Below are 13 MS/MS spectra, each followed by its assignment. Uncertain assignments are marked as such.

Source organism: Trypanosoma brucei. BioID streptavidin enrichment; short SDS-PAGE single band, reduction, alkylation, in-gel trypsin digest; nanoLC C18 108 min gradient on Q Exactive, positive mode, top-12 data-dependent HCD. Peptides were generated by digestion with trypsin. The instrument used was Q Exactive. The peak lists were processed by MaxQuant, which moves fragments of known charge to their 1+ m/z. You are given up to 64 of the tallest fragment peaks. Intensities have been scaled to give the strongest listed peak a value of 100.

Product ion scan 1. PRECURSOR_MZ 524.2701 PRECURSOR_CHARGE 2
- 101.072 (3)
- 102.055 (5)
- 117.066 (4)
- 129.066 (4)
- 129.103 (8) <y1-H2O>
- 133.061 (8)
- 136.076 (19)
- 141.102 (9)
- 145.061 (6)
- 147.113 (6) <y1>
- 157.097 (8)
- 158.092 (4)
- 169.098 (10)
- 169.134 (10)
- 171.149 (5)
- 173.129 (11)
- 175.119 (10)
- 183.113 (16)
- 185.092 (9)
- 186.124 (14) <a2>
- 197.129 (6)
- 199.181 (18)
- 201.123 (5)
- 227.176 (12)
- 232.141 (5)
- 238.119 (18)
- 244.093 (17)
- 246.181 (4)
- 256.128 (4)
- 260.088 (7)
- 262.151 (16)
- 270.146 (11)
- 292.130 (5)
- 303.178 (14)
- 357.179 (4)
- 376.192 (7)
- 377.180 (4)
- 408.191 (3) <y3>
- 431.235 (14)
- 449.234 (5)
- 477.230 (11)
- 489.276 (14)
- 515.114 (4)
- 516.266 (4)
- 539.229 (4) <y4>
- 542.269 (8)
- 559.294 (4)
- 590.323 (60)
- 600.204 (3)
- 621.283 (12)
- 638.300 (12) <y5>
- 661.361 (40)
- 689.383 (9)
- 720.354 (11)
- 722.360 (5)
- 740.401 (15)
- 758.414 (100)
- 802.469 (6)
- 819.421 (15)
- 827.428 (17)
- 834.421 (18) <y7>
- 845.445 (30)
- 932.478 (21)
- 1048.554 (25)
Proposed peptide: NVPVVMC[Propionamide]SK (confidence 0.40) or something else (confidence 0.60)

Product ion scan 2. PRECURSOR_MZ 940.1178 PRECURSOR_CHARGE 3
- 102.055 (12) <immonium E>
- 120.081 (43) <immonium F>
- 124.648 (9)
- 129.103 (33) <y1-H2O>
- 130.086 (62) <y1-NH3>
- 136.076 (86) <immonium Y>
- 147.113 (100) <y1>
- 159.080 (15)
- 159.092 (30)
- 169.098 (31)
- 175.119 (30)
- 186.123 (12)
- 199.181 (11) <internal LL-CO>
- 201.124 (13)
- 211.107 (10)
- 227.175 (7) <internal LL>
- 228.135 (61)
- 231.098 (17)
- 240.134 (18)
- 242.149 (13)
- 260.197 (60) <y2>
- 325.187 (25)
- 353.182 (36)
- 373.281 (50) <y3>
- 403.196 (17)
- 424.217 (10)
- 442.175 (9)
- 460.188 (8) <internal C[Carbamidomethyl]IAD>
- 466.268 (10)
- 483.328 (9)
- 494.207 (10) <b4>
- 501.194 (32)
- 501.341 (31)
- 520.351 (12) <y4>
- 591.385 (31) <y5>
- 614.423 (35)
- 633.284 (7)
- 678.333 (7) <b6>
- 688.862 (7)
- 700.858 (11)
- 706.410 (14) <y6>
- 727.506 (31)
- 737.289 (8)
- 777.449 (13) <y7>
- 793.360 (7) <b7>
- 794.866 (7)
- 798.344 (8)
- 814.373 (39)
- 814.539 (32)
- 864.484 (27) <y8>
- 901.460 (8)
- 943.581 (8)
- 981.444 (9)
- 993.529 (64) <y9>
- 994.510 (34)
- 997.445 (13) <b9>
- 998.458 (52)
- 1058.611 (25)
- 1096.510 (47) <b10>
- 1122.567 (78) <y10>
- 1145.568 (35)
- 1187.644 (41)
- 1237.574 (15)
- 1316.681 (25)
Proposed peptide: IGYC[Carbamidomethyl]IADGFVVDGDNVEESADAFLLK isolated at M+1 (confidence 0.98)
PTMs: carbamidomethylation on C4
Source protein: Uncharacterized protein (Tb11.01.8770, Q380Y7)
Organism: Trypanosoma brucei

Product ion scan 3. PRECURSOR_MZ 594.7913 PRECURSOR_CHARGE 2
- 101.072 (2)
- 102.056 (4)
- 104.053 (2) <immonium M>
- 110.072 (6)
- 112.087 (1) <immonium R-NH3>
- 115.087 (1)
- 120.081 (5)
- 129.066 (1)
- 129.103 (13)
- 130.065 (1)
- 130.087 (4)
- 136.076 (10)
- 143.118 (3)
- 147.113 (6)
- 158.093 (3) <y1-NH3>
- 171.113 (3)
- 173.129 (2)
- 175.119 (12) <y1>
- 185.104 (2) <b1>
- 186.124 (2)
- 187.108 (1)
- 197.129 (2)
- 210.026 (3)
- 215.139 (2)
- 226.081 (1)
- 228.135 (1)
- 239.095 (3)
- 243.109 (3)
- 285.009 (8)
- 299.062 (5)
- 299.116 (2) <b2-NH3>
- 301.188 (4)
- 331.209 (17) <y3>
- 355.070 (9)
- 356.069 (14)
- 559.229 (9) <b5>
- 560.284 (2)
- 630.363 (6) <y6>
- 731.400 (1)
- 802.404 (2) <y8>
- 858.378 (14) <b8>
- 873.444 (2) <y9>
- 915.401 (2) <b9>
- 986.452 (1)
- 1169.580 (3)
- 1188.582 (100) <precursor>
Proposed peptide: [Formyl]-RMAGDLADGVR (confidence 0.85) or something else (confidence 0.15)
PTMs: formylation on the N-terminus
Source protein: Acetyl-CoA carboxylase, putative (Tb08.10K10.720, Q57YR7)
Organism: Trypanosoma brucei

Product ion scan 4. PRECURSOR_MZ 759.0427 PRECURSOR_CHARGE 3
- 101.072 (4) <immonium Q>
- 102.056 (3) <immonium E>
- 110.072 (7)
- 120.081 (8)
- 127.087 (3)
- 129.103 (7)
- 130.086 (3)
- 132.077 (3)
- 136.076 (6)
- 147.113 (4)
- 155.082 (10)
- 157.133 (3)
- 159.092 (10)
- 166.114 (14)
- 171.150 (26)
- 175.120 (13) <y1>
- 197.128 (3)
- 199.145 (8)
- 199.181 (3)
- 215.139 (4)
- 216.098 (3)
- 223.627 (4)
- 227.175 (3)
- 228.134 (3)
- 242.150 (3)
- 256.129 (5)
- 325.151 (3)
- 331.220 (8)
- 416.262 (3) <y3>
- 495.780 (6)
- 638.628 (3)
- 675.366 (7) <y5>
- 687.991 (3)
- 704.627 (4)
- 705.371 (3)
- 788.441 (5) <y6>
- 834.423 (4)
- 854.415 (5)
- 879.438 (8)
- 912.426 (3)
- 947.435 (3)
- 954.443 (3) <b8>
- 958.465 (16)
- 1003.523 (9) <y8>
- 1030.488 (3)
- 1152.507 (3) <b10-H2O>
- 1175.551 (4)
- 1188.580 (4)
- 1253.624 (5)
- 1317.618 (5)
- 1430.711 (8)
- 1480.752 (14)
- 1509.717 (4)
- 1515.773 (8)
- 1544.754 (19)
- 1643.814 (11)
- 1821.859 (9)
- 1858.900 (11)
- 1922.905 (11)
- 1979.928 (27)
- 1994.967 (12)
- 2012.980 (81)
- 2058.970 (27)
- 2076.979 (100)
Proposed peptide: NC[Carbamidomethyl]PRPITDESVNTLC[Carbamidomethyl]VQLR isolated at M+3 (confidence 0.70) or NC[Carbamidomethyl]PRPITDESVN[Deamidated]TLC[Carbamidomethyl]VQLR isolated at M+2 (confidence 0.10) or something else (confidence 0.20)
Deamidation and a 13C precursor both add about 1 Da.

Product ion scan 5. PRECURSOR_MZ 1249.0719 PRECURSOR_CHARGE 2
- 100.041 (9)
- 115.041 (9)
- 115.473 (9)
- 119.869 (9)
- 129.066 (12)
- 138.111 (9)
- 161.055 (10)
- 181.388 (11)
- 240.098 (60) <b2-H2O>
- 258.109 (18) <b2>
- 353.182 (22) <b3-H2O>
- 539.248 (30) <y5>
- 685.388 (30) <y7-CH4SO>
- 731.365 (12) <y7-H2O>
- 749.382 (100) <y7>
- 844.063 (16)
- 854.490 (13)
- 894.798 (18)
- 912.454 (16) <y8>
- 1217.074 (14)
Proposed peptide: EQLSTMTDDLQGTYYPLSGM[Oxidation]TK isolated at M+2 (confidence 0.60) or something else (confidence 0.40)

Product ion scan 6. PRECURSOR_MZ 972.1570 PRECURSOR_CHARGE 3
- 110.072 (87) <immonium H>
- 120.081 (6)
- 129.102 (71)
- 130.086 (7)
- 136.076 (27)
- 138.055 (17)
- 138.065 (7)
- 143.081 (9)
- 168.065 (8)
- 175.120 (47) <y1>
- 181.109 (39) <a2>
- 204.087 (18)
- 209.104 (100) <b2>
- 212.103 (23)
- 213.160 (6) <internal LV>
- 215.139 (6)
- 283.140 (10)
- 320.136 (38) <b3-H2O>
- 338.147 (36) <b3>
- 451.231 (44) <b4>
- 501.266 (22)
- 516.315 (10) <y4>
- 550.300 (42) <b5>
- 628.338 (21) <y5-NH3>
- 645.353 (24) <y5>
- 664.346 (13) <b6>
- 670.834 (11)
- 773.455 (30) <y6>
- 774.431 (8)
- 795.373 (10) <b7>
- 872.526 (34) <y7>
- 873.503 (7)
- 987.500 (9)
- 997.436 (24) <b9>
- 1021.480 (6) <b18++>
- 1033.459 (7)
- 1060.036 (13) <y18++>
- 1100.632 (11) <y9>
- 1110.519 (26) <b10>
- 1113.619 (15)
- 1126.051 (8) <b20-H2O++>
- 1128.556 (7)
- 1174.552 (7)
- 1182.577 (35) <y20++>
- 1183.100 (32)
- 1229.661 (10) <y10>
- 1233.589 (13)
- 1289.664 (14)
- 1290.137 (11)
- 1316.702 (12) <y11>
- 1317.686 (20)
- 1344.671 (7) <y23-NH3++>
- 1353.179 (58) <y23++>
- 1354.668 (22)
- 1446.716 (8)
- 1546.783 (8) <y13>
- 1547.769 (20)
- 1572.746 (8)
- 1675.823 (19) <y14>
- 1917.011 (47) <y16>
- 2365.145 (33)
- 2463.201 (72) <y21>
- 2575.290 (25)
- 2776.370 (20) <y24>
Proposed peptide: HAELVNMSDLKETESEEVVKEEVLR isolated at M+1 (confidence 0.99)
PTMs: none
Source protein: Uncharacterized protein (Tb11.01.6510, Q381U7)
Organism: Trypanosoma brucei

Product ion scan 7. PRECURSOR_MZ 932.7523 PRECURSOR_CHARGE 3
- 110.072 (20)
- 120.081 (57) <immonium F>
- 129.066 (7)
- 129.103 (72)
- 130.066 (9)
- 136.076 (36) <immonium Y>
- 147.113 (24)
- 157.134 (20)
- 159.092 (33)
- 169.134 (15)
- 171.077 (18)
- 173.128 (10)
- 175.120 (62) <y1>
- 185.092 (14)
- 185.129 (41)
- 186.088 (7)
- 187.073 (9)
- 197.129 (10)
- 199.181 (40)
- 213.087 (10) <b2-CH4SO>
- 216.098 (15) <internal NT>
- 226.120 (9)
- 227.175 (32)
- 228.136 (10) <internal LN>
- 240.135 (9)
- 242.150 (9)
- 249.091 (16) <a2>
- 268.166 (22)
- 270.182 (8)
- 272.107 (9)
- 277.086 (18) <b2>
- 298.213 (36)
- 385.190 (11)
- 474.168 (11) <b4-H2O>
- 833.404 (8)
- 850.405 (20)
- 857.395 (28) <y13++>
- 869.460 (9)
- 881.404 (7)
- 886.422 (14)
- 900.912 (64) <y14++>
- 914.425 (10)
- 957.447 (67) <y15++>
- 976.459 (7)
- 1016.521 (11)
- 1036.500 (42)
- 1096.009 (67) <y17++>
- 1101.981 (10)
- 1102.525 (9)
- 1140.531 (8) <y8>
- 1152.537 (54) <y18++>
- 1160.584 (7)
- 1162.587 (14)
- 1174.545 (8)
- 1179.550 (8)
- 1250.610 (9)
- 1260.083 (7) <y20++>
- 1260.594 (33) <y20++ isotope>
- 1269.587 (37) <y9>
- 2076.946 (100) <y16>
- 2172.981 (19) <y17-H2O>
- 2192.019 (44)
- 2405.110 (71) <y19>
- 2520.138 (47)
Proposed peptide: M[Oxidation]ENTLNYISSELDEQEREEFFR isolated at M+1 (confidence 0.95)
PTMs: oxidation on M1
Source protein: Vacuolar ATP synthase subunit D, putative (Tb10.70.3600, Q38BM3)
Organism: Trypanosoma brucei

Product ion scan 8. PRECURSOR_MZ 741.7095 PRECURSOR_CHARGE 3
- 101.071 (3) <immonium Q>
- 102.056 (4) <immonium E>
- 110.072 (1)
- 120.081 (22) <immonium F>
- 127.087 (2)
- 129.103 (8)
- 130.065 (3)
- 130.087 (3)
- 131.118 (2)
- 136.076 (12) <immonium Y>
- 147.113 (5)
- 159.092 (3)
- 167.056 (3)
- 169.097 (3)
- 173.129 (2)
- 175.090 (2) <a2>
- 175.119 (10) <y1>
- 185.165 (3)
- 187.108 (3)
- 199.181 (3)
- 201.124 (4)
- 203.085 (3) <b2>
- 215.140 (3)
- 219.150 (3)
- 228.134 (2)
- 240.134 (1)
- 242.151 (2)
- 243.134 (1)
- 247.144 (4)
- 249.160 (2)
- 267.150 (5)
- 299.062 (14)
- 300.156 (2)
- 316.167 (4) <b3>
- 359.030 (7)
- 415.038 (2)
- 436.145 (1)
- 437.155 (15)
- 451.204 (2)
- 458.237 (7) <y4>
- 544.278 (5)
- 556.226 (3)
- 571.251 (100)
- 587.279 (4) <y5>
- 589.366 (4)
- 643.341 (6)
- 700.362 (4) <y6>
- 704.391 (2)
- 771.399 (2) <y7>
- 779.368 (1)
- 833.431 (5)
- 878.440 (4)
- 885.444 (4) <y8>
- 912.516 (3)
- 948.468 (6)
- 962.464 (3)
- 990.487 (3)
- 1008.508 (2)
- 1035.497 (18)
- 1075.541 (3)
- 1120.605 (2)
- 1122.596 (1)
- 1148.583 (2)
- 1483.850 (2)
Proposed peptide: AMLLNFNYELQNALEGPER isolated at M+1 (confidence 0.45) or AMLLN[Deamidated]FNYELQNALEGPER (confidence 0.40) or something else (confidence 0.15)
Deamidation and a 13C precursor both add about 1 Da.
Source protein: Dynein heavy chain, putative (Tb04.5E12.710, Q580B5)
Organism: Trypanosoma brucei

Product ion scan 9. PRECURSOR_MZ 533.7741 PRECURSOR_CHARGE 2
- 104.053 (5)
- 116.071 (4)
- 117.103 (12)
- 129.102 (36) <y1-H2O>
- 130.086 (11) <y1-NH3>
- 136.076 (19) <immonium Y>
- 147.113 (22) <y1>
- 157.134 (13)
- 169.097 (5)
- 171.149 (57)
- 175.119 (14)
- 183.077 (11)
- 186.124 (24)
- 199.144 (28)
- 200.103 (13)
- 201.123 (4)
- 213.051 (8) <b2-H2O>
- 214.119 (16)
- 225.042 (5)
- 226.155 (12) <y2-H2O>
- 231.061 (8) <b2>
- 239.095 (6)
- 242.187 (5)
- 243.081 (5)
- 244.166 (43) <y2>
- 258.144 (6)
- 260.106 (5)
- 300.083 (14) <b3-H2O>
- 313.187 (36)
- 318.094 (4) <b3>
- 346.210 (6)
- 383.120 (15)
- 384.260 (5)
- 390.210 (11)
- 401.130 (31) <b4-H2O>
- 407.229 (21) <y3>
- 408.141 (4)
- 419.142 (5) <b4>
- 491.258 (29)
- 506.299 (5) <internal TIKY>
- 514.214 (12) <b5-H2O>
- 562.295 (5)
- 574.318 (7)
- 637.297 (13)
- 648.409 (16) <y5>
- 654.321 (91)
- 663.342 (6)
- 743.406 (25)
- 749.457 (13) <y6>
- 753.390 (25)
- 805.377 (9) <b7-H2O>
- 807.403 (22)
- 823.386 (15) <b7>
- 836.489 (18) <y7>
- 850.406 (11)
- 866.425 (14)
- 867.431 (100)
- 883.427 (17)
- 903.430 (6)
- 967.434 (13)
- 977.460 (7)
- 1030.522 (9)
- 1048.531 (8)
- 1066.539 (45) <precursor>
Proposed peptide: [Formyl]-SDSTIKYPK (confidence 0.85) or S[Formyl]DSTIKYPK (confidence 0.05)
These differ only in where the modification sits.
PTMs: formylation on the N-terminus
Source protein: Acetyl-CoA carboxylase, putative (Tb08.10K10.720, Q57YR7)
Organism: Trypanosoma brucei

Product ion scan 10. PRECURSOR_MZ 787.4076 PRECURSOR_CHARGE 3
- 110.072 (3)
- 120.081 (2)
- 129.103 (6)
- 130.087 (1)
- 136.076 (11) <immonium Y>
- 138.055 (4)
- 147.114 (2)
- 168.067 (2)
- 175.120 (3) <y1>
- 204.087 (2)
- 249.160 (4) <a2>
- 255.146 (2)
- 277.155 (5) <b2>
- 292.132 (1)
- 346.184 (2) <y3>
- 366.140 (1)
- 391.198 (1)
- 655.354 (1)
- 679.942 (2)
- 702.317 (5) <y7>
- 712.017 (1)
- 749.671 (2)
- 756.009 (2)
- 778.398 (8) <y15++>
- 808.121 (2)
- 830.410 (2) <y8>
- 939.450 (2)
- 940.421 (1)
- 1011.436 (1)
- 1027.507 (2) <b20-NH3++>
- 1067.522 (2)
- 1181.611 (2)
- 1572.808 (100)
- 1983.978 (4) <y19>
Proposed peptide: LYVAEEVPKGDTNIKGPSDGNR isolated at M+1 (confidence 0.90)
PTMs: none
Source protein: Acetyltransferase, putative (TB927.1.4490, Q4GYC9)
Organism: Trypanosoma brucei

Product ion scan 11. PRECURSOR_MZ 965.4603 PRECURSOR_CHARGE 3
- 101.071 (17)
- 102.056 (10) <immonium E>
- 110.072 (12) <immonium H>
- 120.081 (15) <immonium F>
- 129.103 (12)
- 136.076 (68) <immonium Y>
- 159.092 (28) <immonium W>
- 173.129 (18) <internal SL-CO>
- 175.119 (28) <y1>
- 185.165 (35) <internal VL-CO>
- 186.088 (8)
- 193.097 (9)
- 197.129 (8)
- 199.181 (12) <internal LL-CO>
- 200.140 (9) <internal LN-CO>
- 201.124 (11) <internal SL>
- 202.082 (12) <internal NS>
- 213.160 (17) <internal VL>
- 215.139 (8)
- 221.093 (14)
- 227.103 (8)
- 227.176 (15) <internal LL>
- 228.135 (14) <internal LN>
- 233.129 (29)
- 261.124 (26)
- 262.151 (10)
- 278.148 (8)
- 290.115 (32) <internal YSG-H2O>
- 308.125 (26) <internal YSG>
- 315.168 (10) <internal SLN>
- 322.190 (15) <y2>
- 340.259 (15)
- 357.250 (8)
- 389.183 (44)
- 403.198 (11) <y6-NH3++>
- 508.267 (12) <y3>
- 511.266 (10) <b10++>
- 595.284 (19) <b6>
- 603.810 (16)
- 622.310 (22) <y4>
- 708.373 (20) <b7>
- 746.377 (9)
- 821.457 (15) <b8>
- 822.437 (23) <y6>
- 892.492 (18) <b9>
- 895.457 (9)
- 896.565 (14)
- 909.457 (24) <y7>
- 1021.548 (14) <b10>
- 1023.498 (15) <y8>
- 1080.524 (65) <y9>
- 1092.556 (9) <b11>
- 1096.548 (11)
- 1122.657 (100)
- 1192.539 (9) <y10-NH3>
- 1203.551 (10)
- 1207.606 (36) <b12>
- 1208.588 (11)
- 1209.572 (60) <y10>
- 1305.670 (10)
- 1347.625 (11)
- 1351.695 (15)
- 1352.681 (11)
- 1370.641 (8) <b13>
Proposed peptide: ATEGHVLLAEADYSGGIEGNSSLNWFR isolated at M+1 (confidence 0.99)
PTMs: none
Source protein: Uncharacterized protein (Tb11.01.8770, Q380Y7)
Organism: Trypanosoma brucei

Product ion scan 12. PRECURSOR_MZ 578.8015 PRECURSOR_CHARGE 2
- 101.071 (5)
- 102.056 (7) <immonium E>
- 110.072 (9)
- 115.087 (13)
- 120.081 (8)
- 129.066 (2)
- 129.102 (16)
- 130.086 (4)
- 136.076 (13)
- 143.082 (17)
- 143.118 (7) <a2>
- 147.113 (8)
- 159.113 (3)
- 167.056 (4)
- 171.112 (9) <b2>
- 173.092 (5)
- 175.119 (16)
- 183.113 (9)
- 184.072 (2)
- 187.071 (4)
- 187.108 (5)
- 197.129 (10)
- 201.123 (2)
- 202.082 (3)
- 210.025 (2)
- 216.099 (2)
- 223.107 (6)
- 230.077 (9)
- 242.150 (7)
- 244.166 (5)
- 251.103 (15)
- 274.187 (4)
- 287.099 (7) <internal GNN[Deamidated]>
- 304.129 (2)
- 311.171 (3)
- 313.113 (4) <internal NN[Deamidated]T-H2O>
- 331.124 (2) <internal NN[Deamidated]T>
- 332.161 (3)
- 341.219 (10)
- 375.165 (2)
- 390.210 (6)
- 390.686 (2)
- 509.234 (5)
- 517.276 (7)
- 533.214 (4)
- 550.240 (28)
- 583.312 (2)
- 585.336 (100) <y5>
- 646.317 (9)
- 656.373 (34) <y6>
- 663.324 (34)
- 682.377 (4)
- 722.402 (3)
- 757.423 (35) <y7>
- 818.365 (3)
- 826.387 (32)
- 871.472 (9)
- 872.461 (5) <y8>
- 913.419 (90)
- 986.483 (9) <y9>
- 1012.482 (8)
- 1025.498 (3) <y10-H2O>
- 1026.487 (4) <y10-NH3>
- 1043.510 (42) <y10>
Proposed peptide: IGNN[Deamidated]TAPARLE (confidence 0.50) or IGN[Deamidated]NTAPARLE (confidence 0.50)
These differ only in where the modification sits.
Source protein: 73 kDa paraflagellar rod protein (Tb03.26J7.510, Q580L2)
Organism: Trypanosoma brucei

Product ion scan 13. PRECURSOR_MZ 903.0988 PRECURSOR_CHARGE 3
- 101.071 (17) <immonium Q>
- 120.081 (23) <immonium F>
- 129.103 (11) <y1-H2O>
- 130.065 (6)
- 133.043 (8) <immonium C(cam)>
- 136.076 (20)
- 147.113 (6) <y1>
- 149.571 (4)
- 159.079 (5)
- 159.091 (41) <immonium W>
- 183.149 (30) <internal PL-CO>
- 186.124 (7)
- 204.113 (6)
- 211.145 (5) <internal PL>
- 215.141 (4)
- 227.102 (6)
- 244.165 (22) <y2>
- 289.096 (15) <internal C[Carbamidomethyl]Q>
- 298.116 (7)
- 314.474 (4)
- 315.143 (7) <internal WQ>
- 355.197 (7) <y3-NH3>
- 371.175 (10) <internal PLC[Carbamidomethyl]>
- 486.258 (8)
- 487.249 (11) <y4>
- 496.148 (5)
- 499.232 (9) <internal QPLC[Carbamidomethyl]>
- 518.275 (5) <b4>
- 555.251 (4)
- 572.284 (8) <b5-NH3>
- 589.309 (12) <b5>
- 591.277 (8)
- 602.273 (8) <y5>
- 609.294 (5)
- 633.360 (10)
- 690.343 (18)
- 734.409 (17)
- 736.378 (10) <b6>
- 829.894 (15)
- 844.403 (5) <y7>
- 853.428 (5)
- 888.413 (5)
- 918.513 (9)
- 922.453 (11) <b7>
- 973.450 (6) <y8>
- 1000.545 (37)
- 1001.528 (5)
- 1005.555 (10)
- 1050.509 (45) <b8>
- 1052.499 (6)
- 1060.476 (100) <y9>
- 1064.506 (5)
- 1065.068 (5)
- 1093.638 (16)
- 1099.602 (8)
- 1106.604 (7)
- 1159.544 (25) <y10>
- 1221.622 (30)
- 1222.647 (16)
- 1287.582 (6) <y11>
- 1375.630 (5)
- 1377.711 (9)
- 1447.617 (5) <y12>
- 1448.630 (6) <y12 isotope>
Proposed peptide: GFK[Carbamidomethyl]QAFWQPLC[Carbamidomethyl]QVSEELDDQPK (confidence 0.60) or [Carbamidomethyl]-GFKQAFWQPLC[Carbamidomethyl]QVSEELDDQPK (confidence 0.15) or something else (confidence 0.25)
These differ only in where the modification sits.